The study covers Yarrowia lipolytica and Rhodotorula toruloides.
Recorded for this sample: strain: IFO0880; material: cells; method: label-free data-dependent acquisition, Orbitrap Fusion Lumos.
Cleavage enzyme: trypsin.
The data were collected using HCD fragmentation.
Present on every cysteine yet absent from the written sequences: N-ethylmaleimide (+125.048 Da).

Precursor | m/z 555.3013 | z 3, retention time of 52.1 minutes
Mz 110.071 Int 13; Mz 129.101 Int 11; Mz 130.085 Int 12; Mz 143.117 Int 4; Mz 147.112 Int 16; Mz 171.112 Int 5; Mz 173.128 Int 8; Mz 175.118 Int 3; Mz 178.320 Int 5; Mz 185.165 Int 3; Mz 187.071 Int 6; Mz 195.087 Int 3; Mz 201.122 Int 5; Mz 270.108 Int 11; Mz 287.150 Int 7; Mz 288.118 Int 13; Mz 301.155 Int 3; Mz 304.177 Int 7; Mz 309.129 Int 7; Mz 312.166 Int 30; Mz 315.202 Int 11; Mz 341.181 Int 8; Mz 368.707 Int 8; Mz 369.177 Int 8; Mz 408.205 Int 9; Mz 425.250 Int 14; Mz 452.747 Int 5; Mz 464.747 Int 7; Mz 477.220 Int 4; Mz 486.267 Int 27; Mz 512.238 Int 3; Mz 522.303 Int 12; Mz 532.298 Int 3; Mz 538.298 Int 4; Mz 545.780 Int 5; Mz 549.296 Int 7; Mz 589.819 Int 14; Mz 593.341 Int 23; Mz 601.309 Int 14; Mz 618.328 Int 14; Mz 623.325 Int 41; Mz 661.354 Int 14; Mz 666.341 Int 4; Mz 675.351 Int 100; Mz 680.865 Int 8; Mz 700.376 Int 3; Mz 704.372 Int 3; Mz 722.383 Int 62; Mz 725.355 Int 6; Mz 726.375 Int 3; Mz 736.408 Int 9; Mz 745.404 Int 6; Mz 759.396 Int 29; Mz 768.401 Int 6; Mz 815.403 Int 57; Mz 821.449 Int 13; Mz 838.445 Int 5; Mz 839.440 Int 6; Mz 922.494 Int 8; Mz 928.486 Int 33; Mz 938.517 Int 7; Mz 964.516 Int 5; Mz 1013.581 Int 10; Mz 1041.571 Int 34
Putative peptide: FRPAEVDLLHGNPAK - 99%
Formula: C75H118N22O21
Error: -1.3 ppm
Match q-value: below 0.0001
Neutral mass: 1662.882 Da
Termini: one end was not made by the enzyme
Order not shown by the fragments: F1-R2, P3-E5, P13-A14
Ions assigned:
| m/z | ion |
|---|---|
| 147.112 | y1 |
| 315.202 | y3 |
| 486.267 | y5 |
| 623.325 | y6 |
| 312.166 | y6^2 |
| 736.408 | y7 |
| 368.707 | y7^2 |
| 425.250 | y8^2 |
| 964.516 | y9 |
| 532.298 | y10^2 |
| 680.865 | y13^2 |
| 304.177 | b2 |
| 601.309 | b5 |
| 301.155 | b5^2 |
| 700.376 | b6 |
| 815.403 | b7 |
| 408.205 | b7^2 |
| 928.486 | b8 |
| 464.747 | b8^2 |
| 1041.571 | b9 |
| 589.819 | b10^2 |
| 618.328 | b11^2 |
| 675.351 | b12^2 |
| 759.396 | b14^2 |
| 129.101 | y1-18 |
| 130.085 | y1-17 |
| 287.150 | b2-17 |
| 666.341 | b12-18^2 |
| 1013.581 | a9 |
| 549.296 | parent-18^3 |
| 195.087 | int HG |
| 309.129 | int HGN |
| 512.238 | int PAEVD |
| 110.071 | Imm-H |